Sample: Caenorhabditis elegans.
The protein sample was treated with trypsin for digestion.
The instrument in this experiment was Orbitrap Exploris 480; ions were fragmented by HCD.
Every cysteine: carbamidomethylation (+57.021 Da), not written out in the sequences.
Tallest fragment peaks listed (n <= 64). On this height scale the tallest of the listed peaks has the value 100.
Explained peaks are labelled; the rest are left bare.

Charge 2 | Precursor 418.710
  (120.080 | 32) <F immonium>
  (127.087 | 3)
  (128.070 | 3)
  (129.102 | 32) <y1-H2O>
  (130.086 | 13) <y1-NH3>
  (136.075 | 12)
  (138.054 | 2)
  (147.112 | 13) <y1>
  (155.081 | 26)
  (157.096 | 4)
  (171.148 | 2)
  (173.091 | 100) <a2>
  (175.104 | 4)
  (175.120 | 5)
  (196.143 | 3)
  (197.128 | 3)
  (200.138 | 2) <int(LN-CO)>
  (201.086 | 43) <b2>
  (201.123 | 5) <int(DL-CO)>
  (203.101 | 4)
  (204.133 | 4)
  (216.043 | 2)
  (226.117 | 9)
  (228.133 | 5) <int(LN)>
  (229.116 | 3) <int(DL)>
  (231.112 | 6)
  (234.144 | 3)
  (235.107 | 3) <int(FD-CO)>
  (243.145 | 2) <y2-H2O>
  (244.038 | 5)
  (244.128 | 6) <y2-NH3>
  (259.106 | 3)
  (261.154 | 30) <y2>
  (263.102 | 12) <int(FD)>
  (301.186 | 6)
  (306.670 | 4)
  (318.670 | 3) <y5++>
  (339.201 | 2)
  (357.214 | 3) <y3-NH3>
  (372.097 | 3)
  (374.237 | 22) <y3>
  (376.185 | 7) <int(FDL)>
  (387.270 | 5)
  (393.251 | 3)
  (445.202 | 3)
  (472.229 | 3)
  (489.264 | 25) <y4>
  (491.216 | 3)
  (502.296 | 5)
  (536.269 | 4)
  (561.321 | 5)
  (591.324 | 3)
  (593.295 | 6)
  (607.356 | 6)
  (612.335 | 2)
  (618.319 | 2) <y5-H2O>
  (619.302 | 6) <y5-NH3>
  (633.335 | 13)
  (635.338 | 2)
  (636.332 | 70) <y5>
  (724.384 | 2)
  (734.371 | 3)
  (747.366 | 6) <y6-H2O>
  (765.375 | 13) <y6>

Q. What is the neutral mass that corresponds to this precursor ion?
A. The expression (m/z − 1.00728) × 2 evaluates to 835.405 Da.

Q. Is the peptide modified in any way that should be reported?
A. No reportable modification.

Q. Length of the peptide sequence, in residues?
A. A total of 7 residues.

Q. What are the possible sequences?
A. AEFDLNK
Reliability: 99%

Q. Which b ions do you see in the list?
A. b2.

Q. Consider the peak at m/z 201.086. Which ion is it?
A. At m/z 201.086 the ion is b2, which denotes the first 2 residues (AE), charge 1+.

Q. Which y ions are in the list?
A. y1, y2, y3, y4, y5 and y6.